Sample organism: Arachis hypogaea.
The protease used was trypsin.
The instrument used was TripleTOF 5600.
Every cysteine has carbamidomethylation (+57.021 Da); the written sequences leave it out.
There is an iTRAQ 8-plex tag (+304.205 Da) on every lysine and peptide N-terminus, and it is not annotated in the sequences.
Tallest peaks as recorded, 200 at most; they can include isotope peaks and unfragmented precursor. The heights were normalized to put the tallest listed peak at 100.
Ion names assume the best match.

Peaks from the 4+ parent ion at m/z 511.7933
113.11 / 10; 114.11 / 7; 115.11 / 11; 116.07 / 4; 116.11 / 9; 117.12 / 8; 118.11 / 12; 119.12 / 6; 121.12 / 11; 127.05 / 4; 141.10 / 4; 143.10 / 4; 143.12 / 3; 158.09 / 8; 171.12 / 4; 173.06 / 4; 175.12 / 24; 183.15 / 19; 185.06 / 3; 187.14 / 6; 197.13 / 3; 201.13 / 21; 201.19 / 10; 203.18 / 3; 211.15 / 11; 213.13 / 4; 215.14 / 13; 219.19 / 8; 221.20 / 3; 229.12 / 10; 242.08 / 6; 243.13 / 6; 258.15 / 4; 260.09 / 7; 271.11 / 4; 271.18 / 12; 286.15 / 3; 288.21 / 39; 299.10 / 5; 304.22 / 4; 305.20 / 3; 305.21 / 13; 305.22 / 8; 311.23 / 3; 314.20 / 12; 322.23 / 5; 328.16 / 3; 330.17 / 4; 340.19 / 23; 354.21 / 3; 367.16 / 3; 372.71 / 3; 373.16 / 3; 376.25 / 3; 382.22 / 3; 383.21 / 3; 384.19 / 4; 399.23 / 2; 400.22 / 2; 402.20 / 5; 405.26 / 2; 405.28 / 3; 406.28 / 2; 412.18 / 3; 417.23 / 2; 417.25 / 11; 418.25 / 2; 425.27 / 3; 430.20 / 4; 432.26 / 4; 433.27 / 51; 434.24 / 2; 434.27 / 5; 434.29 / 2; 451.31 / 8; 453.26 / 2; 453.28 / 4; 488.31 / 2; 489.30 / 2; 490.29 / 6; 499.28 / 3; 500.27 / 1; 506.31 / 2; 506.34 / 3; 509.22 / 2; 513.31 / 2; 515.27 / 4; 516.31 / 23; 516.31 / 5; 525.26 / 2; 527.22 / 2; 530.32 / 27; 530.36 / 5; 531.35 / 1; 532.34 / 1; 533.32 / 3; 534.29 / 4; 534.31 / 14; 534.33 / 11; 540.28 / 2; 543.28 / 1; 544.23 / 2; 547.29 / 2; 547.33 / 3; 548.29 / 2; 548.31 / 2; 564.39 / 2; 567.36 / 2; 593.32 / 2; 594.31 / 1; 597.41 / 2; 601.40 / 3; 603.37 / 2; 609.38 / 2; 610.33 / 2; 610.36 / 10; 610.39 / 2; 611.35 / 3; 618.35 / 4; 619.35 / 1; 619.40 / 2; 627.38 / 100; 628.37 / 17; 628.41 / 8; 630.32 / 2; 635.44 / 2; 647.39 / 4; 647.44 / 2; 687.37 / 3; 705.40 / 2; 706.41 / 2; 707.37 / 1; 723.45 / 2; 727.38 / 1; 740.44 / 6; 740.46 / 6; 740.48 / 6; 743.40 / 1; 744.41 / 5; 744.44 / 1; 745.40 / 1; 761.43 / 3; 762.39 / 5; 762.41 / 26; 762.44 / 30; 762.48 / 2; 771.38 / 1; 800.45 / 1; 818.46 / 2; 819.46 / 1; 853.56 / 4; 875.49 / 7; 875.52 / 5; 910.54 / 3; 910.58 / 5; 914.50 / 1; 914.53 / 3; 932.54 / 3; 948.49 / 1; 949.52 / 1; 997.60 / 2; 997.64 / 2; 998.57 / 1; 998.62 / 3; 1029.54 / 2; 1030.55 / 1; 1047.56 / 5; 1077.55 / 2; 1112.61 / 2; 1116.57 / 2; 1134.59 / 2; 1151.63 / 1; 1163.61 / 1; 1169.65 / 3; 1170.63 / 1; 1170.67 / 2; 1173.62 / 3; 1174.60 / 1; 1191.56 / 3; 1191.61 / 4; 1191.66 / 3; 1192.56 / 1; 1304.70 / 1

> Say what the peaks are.
m/z 175.12: y1
m/z 288.21: y2
m/z 530.32: y4
m/z 627.38: y5
m/z 314.20: y5(2+)
m/z 740.46: y6
m/z 853.56: y7
m/z 910.58: y8
m/z 997.60: y9
m/z 1112.61: y10
m/z 1169.65: y11
m/z 433.27: b1
m/z 534.31: b2
m/z 647.39: b3
m/z 762.44: b4
m/z 875.52: b5
m/z 932.54: b6
m/z 1047.56: b7
m/z 1134.59: b8
m/z 1191.61: b9
m/z 1304.70: b10
m/z 158.09: y1-NH3
m/z 271.18: y2-NH3
m/z 399.23: y3-H2O
m/z 400.22: y3-NH3
m/z 609.38: y5-H2O
m/z 610.36: y5-NH3
m/z 723.45: y6-NH3
m/z 548.31: y10-NH3(2+)
m/z 1151.63: y11-H2O
m/z 516.31: b2-H2O
m/z 744.41: b4-H2O
m/z 745.40: b4-NH3
m/z 914.53: b6-H2O
m/z 1029.54: b7-H2O
m/z 1116.57: b8-H2O
m/z 1173.62: b9-H2O
m/z 1174.60: b9-NH3
m/z 405.28: a1
m/z 619.40: a3
m/z 173.06: internal GD
m/z 211.15: internal LP
m/z 340.19: internal PLE
m/z 305.21: tag ion
m/z 113.11: tag reporter
m/z 114.11: tag reporter
m/z 115.11: tag reporter
m/z 116.11: tag reporter
m/z 117.12: tag reporter
m/z 118.11: tag reporter
m/z 119.12: tag reporter

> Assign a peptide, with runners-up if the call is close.
QTLDLGDSGLLPLEIR (high, 99%)

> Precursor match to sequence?
Theoretical m/z 511.7952; mass error -3.8 ppm.

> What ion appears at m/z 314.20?
m/z: 314.20 | Ion: y5(2+) | Description: the last 5 residues (PLEIR), charge 2+

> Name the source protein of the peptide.
Methanethiol oxidase (Ahy_B04g069106, A0A444ZBR9), residues 42 to 57.